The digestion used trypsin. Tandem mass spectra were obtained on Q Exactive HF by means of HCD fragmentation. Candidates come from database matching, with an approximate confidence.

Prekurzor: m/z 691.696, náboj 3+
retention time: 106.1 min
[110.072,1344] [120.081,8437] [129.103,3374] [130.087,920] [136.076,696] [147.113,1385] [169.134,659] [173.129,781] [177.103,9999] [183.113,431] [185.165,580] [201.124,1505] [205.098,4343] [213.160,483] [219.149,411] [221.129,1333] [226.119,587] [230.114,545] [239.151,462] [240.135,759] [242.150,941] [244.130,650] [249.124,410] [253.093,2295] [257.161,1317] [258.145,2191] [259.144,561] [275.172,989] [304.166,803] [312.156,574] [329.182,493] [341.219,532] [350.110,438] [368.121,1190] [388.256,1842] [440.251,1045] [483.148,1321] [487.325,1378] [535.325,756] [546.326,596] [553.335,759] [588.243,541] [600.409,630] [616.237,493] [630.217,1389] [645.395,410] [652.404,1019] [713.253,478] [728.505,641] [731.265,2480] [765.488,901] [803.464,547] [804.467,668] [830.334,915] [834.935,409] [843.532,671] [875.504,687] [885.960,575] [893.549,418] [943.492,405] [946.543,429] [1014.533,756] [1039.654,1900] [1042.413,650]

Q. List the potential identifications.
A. GFVTFDDHDPVDKIVLQK
Conf.: 0.99

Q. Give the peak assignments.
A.
| m/z | ion |
|---|---|
| 177.103 | a_2 |
| 120.081 | F immonium |
| 205.098 | b_2 |
| 129.103 | y_1-18 |
| 253.093 | internal DH |
| 258.145 | y_2-17 |
| 1039.654 | y_9 |
| 388.256 | y_3 |
| 201.124 | internal VT |
| 147.113 | y_1 |
| 487.325 | y_4 |
| 110.072 | H immonium |
| 221.129 | internal TF-28 |
| 483.148 | internal DDHD |
| 257.161 | y_2-18 |
| 368.121 | internal DDH |
| 440.251 | internal PVDK |
| 652.404 | internal PVDKIV |
| 275.172 | y_2 |
| 242.150 | internal LQ |
| 130.087 | y_1-17 |
| 304.166 | b_3 |
| 173.129 | internal VT-28 |
| 553.335 | internal PVDKI |
| 843.532 | y_7 |
| 244.130 | internal DK |
| 728.505 | y_6 |
| 600.409 | y_5 |
| 185.165 | internal IV-28 |
| 312.156 | internal DPV |
| 341.219 | internal VLQ |
| 213.160 | internal IV |
| 183.113 | internal VT-18 |
| 249.124 | internal TF |
| 834.935 | y_14^2+ |

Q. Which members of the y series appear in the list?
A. y1, y2, y3, y4, y5, y6, y7, y9 and y14.